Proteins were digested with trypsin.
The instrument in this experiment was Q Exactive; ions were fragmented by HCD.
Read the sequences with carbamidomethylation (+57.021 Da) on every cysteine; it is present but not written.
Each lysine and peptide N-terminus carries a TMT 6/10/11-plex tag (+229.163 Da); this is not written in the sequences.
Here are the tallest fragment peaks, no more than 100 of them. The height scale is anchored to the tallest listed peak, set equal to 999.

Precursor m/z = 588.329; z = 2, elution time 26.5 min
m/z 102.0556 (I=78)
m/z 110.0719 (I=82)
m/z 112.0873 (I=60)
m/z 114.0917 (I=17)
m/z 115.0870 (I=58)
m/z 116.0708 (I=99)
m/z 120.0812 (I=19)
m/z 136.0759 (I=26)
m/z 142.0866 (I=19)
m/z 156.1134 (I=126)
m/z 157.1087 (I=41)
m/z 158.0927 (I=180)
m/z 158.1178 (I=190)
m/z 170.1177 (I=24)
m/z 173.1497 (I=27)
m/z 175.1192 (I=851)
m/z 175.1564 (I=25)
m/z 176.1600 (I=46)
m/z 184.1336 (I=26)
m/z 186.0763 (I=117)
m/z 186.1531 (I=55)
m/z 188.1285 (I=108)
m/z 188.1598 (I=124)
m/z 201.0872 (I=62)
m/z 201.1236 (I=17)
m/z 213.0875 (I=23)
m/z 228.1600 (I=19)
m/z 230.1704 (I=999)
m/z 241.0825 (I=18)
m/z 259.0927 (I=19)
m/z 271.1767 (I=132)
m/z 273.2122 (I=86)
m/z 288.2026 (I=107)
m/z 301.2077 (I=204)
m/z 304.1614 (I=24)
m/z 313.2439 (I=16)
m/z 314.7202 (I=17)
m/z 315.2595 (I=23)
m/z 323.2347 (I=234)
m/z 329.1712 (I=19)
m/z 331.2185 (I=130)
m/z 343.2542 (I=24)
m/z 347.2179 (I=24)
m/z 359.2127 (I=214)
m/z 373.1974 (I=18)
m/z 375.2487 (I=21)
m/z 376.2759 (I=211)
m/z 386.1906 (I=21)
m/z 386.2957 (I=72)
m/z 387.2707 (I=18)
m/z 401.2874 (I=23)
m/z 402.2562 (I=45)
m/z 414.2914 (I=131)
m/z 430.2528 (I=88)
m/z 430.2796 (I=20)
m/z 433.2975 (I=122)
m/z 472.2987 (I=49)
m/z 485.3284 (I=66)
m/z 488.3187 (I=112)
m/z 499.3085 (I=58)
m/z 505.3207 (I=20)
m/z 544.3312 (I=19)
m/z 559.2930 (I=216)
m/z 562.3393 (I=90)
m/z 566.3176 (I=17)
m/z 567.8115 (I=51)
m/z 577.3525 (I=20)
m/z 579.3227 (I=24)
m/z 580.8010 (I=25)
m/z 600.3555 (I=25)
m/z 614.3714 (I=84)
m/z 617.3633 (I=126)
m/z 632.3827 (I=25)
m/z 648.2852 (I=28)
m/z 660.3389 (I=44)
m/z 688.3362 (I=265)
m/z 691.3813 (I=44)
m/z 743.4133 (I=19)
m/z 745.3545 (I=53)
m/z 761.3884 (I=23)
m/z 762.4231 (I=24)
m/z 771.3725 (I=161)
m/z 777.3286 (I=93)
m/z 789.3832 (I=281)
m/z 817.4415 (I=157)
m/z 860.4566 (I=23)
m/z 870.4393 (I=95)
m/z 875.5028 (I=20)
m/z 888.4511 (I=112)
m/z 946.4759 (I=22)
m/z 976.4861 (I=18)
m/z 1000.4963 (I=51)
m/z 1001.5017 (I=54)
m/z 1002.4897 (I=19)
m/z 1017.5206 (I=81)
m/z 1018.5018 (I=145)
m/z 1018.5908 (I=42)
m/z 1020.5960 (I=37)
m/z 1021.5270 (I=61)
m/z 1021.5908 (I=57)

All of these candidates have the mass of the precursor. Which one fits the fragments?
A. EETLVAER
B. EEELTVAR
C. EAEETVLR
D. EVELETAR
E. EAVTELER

C

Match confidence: 99%
Peak assignments: 102.0556 imm(E); 112.0873 imm(R-NH3); 157.1087 y1-H2O+; 158.0927 y1-NH3+; 175.1192 y1+; 230.1704 intact tag; 271.1767 y2-NH3+; 288.2026 y2+; 331.2185 a1+; 359.2127 b1+; 387.2707 y3+; 402.2562 a2+; 430.2528 b2+; 488.3187 y4+; 559.2930 b3+; 579.3227 p-H2O++; 617.3633 y5+; 660.3389 a4+; 688.3362 b4+; 761.3884 a5+; 771.3725 b5-H2O+; 789.3832 b5+; 817.4415 y7+; 860.4566 a6+; 870.4393 b6-H2O+; 888.4511 b6+